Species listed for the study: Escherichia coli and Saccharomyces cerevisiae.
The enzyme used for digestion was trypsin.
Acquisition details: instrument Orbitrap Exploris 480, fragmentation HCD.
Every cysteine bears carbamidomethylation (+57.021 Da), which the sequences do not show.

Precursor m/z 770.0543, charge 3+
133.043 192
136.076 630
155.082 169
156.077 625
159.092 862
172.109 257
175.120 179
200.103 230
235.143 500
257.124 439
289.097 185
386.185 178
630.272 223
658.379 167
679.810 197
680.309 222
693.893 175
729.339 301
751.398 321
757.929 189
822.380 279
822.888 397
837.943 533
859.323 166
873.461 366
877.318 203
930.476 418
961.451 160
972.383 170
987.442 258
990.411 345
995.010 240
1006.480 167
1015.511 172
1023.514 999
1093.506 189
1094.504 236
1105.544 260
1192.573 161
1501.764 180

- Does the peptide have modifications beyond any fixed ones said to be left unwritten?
  No modification to report.

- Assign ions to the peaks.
  immonium C(cam) = 133.043, immonium Y = 136.076, y1 = 175.120, a2 = 235.143, y11^2 = 658.379, y12^2 = 693.893, y13^2 = 757.929, y14^2 = 837.943, y15^2 = 873.461, y16^2 = 930.476, b17^2 = 961.451, y17^2 = 995.010, y18^2 = 1023.514

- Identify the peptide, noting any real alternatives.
  VYGENACQALFQSRPEAIVR, 99%